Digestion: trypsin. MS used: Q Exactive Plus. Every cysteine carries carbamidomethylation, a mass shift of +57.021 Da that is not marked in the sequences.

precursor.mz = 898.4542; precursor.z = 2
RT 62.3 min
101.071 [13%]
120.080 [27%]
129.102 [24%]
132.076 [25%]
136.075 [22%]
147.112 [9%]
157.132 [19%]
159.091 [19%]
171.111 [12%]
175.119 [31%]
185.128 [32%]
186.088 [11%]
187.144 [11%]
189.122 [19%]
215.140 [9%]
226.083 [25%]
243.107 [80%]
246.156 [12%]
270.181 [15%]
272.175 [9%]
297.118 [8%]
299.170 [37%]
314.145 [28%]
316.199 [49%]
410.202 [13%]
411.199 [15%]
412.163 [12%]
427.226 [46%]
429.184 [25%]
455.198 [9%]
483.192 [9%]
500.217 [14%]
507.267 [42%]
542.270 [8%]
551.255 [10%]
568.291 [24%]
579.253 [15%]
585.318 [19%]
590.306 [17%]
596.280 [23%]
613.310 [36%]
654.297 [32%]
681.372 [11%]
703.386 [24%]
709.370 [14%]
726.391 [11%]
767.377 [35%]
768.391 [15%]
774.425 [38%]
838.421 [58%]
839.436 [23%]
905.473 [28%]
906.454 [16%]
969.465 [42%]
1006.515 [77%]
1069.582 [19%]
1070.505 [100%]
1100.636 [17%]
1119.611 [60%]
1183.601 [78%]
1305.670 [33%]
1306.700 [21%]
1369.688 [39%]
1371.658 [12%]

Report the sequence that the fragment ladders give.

Precursor m/z 898.4542, charge 2+, neutral mass 1794.894 Da.

With water plus a proton (19.018) as the starting point, the y ladder from the C-terminus reads:
y1 175.119: +156.101 = R
y2 246.156: +71.037 = A
y ion 507.267: +261.111 = a gap that fits F + N (order open)
y ion 654.297: +147.030 = M(+15.99)
y ion 767.377: +113.080 = L/I
y ion 838.421: +71.044 = A
y ion 969.465: +131.044 = M
y ion 1070.505: +101.040 = T
y ion 1183.601: +113.096 = L/I
y ion 1369.688: +186.087 = W
What remains between the final y ion and the whole peptide (MH+)? 426.21 = residues not identified by this step

b ladder, starting at 1.007 for a proton, read from the N-terminus:
b2 185.128: +184.121 = a gap that fits A + L/I (order open)
b3 299.170: +114.042 = N
b4 427.226: +128.056 = Q
b5 613.310: +186.084 = W
b6 726.391: +113.081 = L/I

Result: <184.121>NQWLTMALM(ox)<261.111>AR, incomplete where a mass is shown. L = Leu or Ile.

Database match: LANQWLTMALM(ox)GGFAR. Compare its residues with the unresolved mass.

184.121: LA, 184.121 by calculation
261.111: GGF, 261.111 by calculation
The peptide's calculated mass is 1794.891 Da.

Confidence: 0.99
Peak annotations: immonium Q = 101.071 | immonium F = 120.080 | a2 = 157.132 | immonium W = 159.091 | y1 = 175.119 | b2 = 185.128 | int(AN) = 186.088 | int(LT-CO) = 187.144 | int(LT) = 215.140 | int(NQ) = 243.107 | y2 = 246.156 | b3 = 299.170 | int(ANQ) = 314.145 | b4-NH3 = 410.202 | y8-NH3++ = 411.199 | b4 = 427.226 | y5 = 507.267 | int(NQWL) = 542.270 | y6-CH4SO = 590.306 | b5-NH3 = 596.280 | b5 = 613.310 | y6 = 654.297 | y7-CH4SO = 703.386 | b6-NH3 = 709.370 | b6 = 726.391 | y7 = 767.377 | y8-CH4SO = 774.425 | y8 = 838.421 | y9 = 969.465 | y10-CH4SO = 1006.515 | y10 = 1070.505 | y11 = 1183.601 | y12-CH4SO = 1305.670 | y12 = 1369.688